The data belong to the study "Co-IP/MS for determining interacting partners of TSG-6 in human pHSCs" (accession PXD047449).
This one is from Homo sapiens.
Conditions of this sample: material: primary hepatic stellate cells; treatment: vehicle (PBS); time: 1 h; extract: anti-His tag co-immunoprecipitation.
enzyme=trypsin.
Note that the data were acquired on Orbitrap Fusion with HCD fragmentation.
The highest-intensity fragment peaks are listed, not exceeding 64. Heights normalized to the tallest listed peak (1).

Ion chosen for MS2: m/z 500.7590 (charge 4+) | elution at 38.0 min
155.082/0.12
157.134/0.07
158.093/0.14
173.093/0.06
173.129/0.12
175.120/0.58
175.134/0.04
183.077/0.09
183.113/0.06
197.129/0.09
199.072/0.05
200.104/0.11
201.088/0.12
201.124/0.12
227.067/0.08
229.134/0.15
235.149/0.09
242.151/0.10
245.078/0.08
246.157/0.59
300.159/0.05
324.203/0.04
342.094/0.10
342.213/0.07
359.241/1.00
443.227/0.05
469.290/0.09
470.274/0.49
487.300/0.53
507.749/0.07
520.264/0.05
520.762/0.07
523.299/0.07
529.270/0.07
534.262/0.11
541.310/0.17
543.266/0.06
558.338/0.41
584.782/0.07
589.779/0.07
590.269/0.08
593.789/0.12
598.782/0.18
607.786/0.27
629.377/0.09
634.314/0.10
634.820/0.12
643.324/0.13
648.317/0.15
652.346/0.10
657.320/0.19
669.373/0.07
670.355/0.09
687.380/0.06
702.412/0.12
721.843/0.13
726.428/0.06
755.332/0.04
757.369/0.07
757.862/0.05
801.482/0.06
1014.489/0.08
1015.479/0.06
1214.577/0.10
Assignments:
175.12 → y1 +R
246.16 → y2 +A
359.24 → y3 +L
487.30 → y4 +Q
558.34 → y5 +A
687.38 → y6 +E
245.08 → b2 +ED
1014.49 → b8
507.75 → b8 2+
543.27 → b9 2+ +A
1214.58 → b10 +E
607.79 → b10 2+
657.32 → b11 2+ +V
721.84 → b12 2+ +E
757.37 → b13 2+ +A
158.09 → y1-NH3
229.13 → y2-NH3
342.21 → y3-NH3
469.29 → y4-H2O
470.27 → y4-NH3
541.31 → y5-NH3
669.37 → y6-H2O
670.36 → y6-NH3
227.07 → b2-H2O
342.09 → b3-H2O
755.33 → b6-H2O
534.26 → b9-H2O 2+
598.78 → b10-H2O 2+
648.32 → b11-H2O 2+
173.09 → internal AE-CO
183.08 → internal AE-H2O
200.10 → internal QA
201.09 → internal AE
242.15 → internal IQ
300.16 → internal AEV
Proposed sequence: EDDEKRIQAEVEAQLAR (0.99)
Chemical formula: C82H138N26O32; Theoretical neutral mass: 1998.9970 Da; Matched intensity: 74%; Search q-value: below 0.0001; Protein: Unconventional myosin-VI (MYO6, Q9UM54); Protein positions: 975-991; Species: Homo sapiens; Precursor neutral mass: 1999.007 Da; Order not shown by the fragments: E1-D2, D3-Q8